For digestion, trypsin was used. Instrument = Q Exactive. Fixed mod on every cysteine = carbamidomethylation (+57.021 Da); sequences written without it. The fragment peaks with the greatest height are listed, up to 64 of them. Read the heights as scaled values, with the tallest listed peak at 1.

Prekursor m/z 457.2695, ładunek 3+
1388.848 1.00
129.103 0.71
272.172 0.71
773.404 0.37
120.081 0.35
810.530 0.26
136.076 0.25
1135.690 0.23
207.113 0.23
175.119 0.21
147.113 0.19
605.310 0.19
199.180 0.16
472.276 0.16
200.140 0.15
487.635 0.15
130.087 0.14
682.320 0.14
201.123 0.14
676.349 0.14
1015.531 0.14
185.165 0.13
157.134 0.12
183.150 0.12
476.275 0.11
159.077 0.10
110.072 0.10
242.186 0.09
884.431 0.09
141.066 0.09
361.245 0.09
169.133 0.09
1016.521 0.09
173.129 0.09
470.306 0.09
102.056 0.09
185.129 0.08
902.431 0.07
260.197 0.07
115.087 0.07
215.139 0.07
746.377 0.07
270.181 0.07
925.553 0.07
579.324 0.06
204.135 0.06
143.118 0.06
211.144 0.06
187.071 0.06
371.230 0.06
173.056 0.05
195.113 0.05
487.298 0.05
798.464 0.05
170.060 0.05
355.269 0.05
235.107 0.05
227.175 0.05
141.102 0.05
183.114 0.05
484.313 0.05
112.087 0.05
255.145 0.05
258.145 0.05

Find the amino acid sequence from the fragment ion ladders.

Precursor at m/z 457.2695 and 3+, hence neutral mass 1368.787 Da.

In the y series, reading runs from the C-terminus and begins at water plus a proton (19.018):
y1 147.113: +128.095 = K
y2 260.197: +113.084 = L/I
y3 361.245: +101.048 = T
y4 476.275: +115.030 = D
y5 605.310: +129.035 = E
y6 676.349: +71.039 = A
y7 773.404: +97.055 = P
y9 1015.531: +242.127 = possibly E + L/I, or K + N
Beyond the last y ion, up to the whole peptide (MH+): 354.26 = an unresolved gap

Here is the b series, read from the N-terminus and starting from a proton (1.007):
b2 227.175: +226.168 = perhaps L/I + L/I
b3 355.269: +128.094 = K

Combined: [226.168]K[242.127]PAEDTLK. These steps give only the mass of each gap. Leu and Ile weigh the same, so both are written L.

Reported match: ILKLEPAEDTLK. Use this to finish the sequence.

226.168: IL, 226.168 by calculation
242.127: LE, 242.127 by calculation
The whole peptide comes to 1368.786 Da, against 1368.787 measured.

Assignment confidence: confident, 99%
Annotation:
147.11,y1
260.20,y2
361.25,y3
476.28,y4
605.31,y5
676.35,y6
773.40,y7
1015.53,y9
227.18,b2
355.27,b3
129.10,y1-H2O
130.09,y1-NH3
242.19,y2-H2O
884.43,y8-H2O
169.13,b3-H2O^2
199.18,a2
371.23,int KLE
484.31,int LKLE
102.06,imm. E